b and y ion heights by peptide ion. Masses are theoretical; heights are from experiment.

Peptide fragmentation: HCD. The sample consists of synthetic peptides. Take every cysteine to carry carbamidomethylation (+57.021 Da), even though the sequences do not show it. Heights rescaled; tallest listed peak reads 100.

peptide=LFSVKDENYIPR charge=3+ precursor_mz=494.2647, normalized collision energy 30
<mz>175.119</mz><i>7</i> = y1
<mz>261.160</mz><i>17</i> = b2
<mz>272.172</mz><i>50</i> = y2
<mz>348.192</mz><i>2</i> = b3
<mz>385.256</mz><i>19</i> = y3
<mz>467.237</mz><i>1</i> = b8²⁺
<mz>517.767</mz><i>82</i> = y8²⁺
<mz>548.319</mz><i>18</i> = y4
<mz>567.301</mz><i>17</i> = y9²⁺
<mz>610.817</mz><i>100</i> = y10²⁺
<mz>662.362</mz><i>15</i> = y5
<mz>684.351</mz><i>61</i> = y11²⁺
<mz>791.405</mz><i>20</i> = y6
<mz>906.432</mz><i>61</i> = y7
<mz>933.468</mz><i>4</i> = b8
<mz>1034.526</mz><i>30</i> = y8
<mz>1096.531</mz><i>3</i> = b9
<mz>1133.595</mz><i>2</i> = y9

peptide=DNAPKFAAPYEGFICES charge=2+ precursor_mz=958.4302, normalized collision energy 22
<mz>230.077</mz><i>12</i> = b2
<mz>301.114</mz><i>18</i> = b3
<mz>395.123</mz><i>100</i> = y3
<mz>508.207</mz><i>32</i> = y4
<mz>631.296</mz><i>31</i> = b12²⁺
<mz>673.330</mz><i>10</i> = b6
<mz>704.830</mz><i>46</i> = b13²⁺
<mz>712.297</mz><i>24</i> = y6
<mz>744.367</mz><i>30</i> = b7
<mz>761.372</mz><i>35</i> = b14²⁺
<mz>808.377</mz><i>60</i> = y14²⁺
<mz>815.405</mz><i>84</i> = b8
<mz>841.388</mz><i>37</i> = b15²⁺
<mz>843.895</mz><i>24</i> = y15²⁺
<mz>1101.456</mz><i>81</i> = y9
<mz>1172.493</mz><i>24</i> = y10
<mz>1204.563</mz><i>17</i> = b11
<mz>1261.585</mz><i>13</i> = b12
<mz>1408.653</mz><i>17</i> = b13
<mz>1521.737</mz><i>20</i> = b14

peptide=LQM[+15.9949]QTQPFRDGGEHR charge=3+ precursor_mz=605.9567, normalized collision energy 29
<mz>175.119</mz><i>9</i> = y1
<mz>242.150</mz><i>26</i> = b2
<mz>312.178</mz><i>11</i> = y2
<mz>389.185</mz><i>3</i> = b3
<mz>535.760</mz><i>37</i> = y9²⁺
<mz>555.263</mz><i>6</i> = y5
<mz>599.789</mz><i>14</i> = y10²⁺
<mz>650.313</mz><i>20</i> = y11²⁺
<mz>714.342</mz><i>34</i> = y12²⁺
<mz>787.860</mz><i>100</i> = y13²⁺
<mz>851.889</mz><i>10</i> = y14²⁺

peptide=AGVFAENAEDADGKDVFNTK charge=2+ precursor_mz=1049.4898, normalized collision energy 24
<mz>147.113</mz><i>15</i> = y1
<mz>228.134</mz><i>31</i> = b3
<mz>248.160</mz><i>40</i> = y2
<mz>362.203</mz><i>54</i> = y3
<mz>375.203</mz><i>33</i> = b4
<mz>446.240</mz><i>40</i> = b5
<mz>509.272</mz><i>73</i> = y4
<mz>575.282</mz><i>37</i> = b6
<mz>608.340</mz><i>35</i> = y5
<mz>689.325</mz><i>17</i> = b7
<mz>723.367</mz><i>37</i> = y6
<mz>760.362</mz><i>29</i> = b8
<mz>762.352</mz><i>23</i> = y14²⁺
<mz>826.874</mz><i>27</i> = y15²⁺
<mz>862.392</mz><i>56</i> = y16²⁺
<mz>889.405</mz><i>23</i> = b9
<mz>908.484</mz><i>100</i> = y8
<mz>925.913</mz><i>14</i> = b18²⁺
<mz>935.926</mz><i>84</i> = y17²⁺
<mz>976.437</mz><i>25</i> = b19²⁺
<mz>985.461</mz><i>29</i> = y18²⁺
<mz>1004.432</mz><i>49</i> = b10
<mz>1023.511</mz><i>40</i> = y9
<mz>1075.469</mz><i>15</i> = b11
<mz>1094.548</mz><i>56</i> = y10
<mz>1190.496</mz><i>38</i> = b12
<mz>1209.575</mz><i>48</i> = y11
<mz>1247.517</mz><i>12</i> = b13
<mz>1338.617</mz><i>65</i> = y12
<mz>1375.612</mz><i>12</i> = b14
<mz>1409.654</mz><i>45</i> = y13
<mz>1490.639</mz><i>25</i> = b15
<mz>1523.697</mz><i>71</i> = y14
<mz>1589.708</mz><i>28</i> = b16
<mz>1652.740</mz><i>25</i> = y15
<mz>1723.777</mz><i>20</i> = y16
<mz>1736.776</mz><i>15</i> = b17

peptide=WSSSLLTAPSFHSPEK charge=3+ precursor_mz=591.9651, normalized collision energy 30
<mz>147.113</mz><i>9</i> = y1
<mz>187.108</mz><i>4</i> = y3²⁺
<mz>274.119</mz><i>11</i> = b2
<mz>373.208</mz><i>16</i> = y3
<mz>416.203</mz><i>2</i> = y7²⁺
<mz>460.240</mz><i>17</i> = y4
<mz>464.730</mz><i>74</i> = y8²⁺
<mz>500.248</mz><i>18</i> = y9²⁺
<mz>550.772</mz><i>8</i> = y10²⁺
<mz>561.267</mz><i>4</i> = b5
<mz>597.299</mz><i>13</i> = y5
<mz>607.314</mz><i>10</i> = y11²⁺
<mz>663.856</mz><i>1</i> = y12²⁺
<mz>674.351</mz><i>1</i> = b6
<mz>707.372</mz><i>3</i> = y13²⁺
<mz>744.367</mz><i>8</i> = y6
<mz>750.888</mz><i>7</i> = y14²⁺
<mz>794.404</mz><i>6</i> = y15²⁺
<mz>831.400</mz><i>17</i> = y7
<mz>928.452</mz><i>100</i> = y8
<mz>999.489</mz><i>27</i> = y9
<mz>1100.537</mz><i>36</i> = y10
<mz>1213.621</mz><i>11</i> = y11

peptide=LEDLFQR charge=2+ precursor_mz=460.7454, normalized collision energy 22
<mz>175.119</mz><i>4</i> = y1
<mz>243.134</mz><i>57</i> = b2
<mz>282.169</mz><i>1</i> = y4²⁺
<mz>303.178</mz><i>7</i> = y2
<mz>339.682</mz><i>1</i> = y5²⁺
<mz>358.161</mz><i>18</i> = b3
<mz>404.203</mz><i>1</i> = y6²⁺
<mz>450.246</mz><i>25</i> = y3
<mz>471.245</mz><i>4</i> = b4
<mz>563.330</mz><i>13</i> = y4
<mz>618.313</mz><i>1</i> = b5
<mz>678.357</mz><i>100</i> = y5
<mz>746.372</mz><i>1</i> = b6
<mz>807.400</mz><i>23</i> = y6

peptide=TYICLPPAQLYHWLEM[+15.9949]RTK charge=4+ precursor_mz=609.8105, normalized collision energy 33
<mz>147.113</mz><i>7</i> = y1
<mz>265.118</mz><i>59</i> = b2
<mz>378.202</mz><i>15</i> = b3
<mz>464.908</mz><i>1</i> = y10³⁺
<mz>490.255</mz><i>7</i> = y7²⁺
<mz>538.233</mz><i>21</i> = b4
<mz>551.297</mz><i>9</i> = y4
<mz>558.785</mz><i>8</i> = y8²⁺
<mz>563.624</mz><i>14</i> = y13³⁺
<mz>595.975</mz><i>76</i> = y14³⁺
<mz>640.316</mz><i>8</i> = y9²⁺
<mz>651.317</mz><i>15</i> = b5
<mz>680.340</mz><i>10</i> = y5
<mz>696.858</mz><i>12</i> = y10²⁺
<mz>748.370</mz><i>6</i> = b6
<mz>760.888</mz><i>11</i> = y11²⁺
<mz>793.424</mz><i>13</i> = y6
<mz>796.406</mz><i>18</i> = y12²⁺
<mz>844.932</mz><i>76</i> = y13²⁺
<mz>845.423</mz><i>77</i> = b7
<mz>893.459</mz><i>100</i> = y14²⁺
<mz>950.001</mz><i>13</i> = y15²⁺
<mz>979.503</mz><i>11</i> = y7
<mz>1030.016</mz><i>4</i> = y16²⁺
<mz>1116.562</mz><i>8</i> = y8
<mz>1279.625</mz><i>5</i> = y9
<mz>1392.709</mz><i>1</i> = y10

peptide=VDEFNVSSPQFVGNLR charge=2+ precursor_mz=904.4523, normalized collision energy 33
<mz>175.119</mz><i>10</i> = y1
<mz>215.103</mz><i>17</i> = b2
<mz>288.203</mz><i>4</i> = y2
<mz>344.145</mz><i>20</i> = b3
<mz>402.246</mz><i>2</i> = y3
<mz>459.267</mz><i>31</i> = y4
<mz>465.761</mz><i>1</i> = y8²⁺
<mz>491.214</mz><i>5</i> = b4
<mz>509.277</mz><i>1</i> = y9²⁺
<mz>558.336</mz><i>11</i> = y5
<mz>605.257</mz><i>14</i> = b5
<mz>704.325</mz><i>8</i> = b6
<mz>705.404</mz><i>8</i> = y6
<mz>791.357</mz><i>2</i> = b7
<mz>833.463</mz><i>2</i> = y7
<mz>878.389</mz><i>1</i> = b8
<mz>930.516</mz><i>63</i> = y8
<mz>1017.548</mz><i>36</i> = y9
<mz>1104.580</mz><i>100</i> = y10
<mz>1203.648</mz><i>19</i> = y11
<mz>1317.691</mz><i>20</i> = y12
<mz>1464.759</mz><i>4</i> = y13

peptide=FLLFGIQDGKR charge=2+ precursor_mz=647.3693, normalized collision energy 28
<mz>175.119</mz><i>6</i> = y1
<mz>261.160</mz><i>91</i> = b2
<mz>360.235</mz><i>13</i> = y3
<mz>374.244</mz><i>39</i> = b3
<mz>387.217</mz><i>7</i> = y7²⁺
<mz>460.751</mz><i>37</i> = y8²⁺
<mz>475.262</mz><i>7</i> = y4
<mz>517.293</mz><i>83</i> = y9²⁺
<mz>521.312</mz><i>3</i> = b4
<mz>573.835</mz><i>21</i> = y10²⁺
<mz>578.334</mz><i>5</i> = b5
<mz>603.321</mz><i>23</i> = y5
<mz>691.418</mz><i>4</i> = b6
<mz>716.405</mz><i>13</i> = y6
<mz>773.426</mz><i>92</i> = y7
<mz>920.495</mz><i>100</i> = y8
<mz>1033.579</mz><i>69</i> = y9

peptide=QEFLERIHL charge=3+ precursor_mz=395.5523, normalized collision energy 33
<mz>132.102</mz><i>37</i> = y1
<mz>258.108</mz><i>3</i> = b2
<mz>269.161</mz><i>54</i> = y2
<mz>269.677</mz><i>7</i> = y4²⁺
<mz>334.198</mz><i>38</i> = y5²⁺
<mz>382.245</mz><i>5</i> = y3
<mz>390.740</mz><i>81</i> = y6²⁺
<mz>402.206</mz><i>2</i> = b6²⁺
<mz>458.748</mz><i>3</i> = b7²⁺
<mz>464.274</mz><i>34</i> = y7²⁺
<mz>527.277</mz><i>4</i> = b8²⁺
<mz>528.795</mz><i>2</i> = y8²⁺
<mz>538.346</mz><i>24</i> = y4
<mz>667.389</mz><i>100</i> = y5
<mz>780.473</mz><i>56</i> = y6
<mz>803.405</mz><i>2</i> = b6
<mz>927.541</mz><i>5</i> = y7

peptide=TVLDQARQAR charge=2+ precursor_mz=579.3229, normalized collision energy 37
<mz>175.119</mz><i>26</i> = y1
<mz>201.123</mz><i>45</i> = b2
<mz>246.156</mz><i>5</i> = y2
<mz>301.180</mz><i>3</i> = y5²⁺
<mz>314.207</mz><i>3</i> = b3
<mz>365.209</mz><i>100</i> = y6²⁺
<mz>374.215</mz><i>10</i> = y3
<mz>422.723</mz><i>6</i> = y7²⁺
<mz>429.234</mz><i>2</i> = b4
<mz>456.749</mz><i>1</i> = b8²⁺
<mz>479.265</mz><i>12</i> = y8²⁺
<mz>492.267</mz><i>1</i> = b9²⁺
<mz>528.799</mz><i>6</i> = y9²⁺
<mz>530.316</mz><i>1</i> = y4
<mz>601.353</mz><i>2</i> = y5
<mz>628.330</mz><i>1</i> = b6
<mz>729.411</mz><i>3</i> = y6
<mz>784.431</mz><i>9</i> = b7
<mz>844.438</mz><i>3</i> = y7
<mz>912.490</mz><i>4</i> = b8
<mz>957.522</mz><i>5</i> = y8
<mz>983.527</mz><i>5</i> = b9